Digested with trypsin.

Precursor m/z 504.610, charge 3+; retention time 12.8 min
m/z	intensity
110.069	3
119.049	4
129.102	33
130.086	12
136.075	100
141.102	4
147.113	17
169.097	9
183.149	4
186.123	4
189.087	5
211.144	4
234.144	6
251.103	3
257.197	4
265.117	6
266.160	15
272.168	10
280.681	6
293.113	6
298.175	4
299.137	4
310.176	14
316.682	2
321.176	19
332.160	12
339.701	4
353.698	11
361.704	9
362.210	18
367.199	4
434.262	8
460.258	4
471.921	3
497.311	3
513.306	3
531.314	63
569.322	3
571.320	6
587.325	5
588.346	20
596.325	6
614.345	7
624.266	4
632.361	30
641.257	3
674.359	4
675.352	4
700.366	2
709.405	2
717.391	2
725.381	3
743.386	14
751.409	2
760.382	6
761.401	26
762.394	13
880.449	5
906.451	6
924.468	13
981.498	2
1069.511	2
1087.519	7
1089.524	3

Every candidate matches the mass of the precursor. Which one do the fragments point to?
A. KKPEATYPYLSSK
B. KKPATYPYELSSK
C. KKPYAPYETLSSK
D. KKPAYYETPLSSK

Option D, KKPAYYETPLSSK.

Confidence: confident, 99%
Ion assignments: 129.102 b2++ | 130.086 y1-NH3 | 136.075 Y immonium | 141.102 int(PA-CO) | 147.113 y1 | 169.097 int(PA) | 183.149 int(PL-CO) | 211.144 int(PL) | 234.144 y2 | 257.197 b2 | 265.117 int(YE-CO) | 266.160 y5++ | 293.113 int(YE) | 298.175 int(PLS) | 316.682 y6++ | 321.176 y3 | 332.160 int(PAY) | 367.199 b6-H2O++ | 434.262 y4 | 460.258 int(KPAY) | 513.306 y5-H2O | 531.314 y5 | 571.320 b5-NH3 | 587.325 b10-H2O++ | 588.346 b5 | 596.325 b10++ | 614.345 y6-H2O | 624.266 int(PAYYE) | 632.361 y6 | 674.359 b12-H2O++ | 743.386 y7-H2O | 751.409 b6 | 761.401 y7 | 880.449 b7 | 906.451 y8-H2O | 924.468 y8 | 981.498 b8 | 1069.511 y9-H2O | 1087.519 y9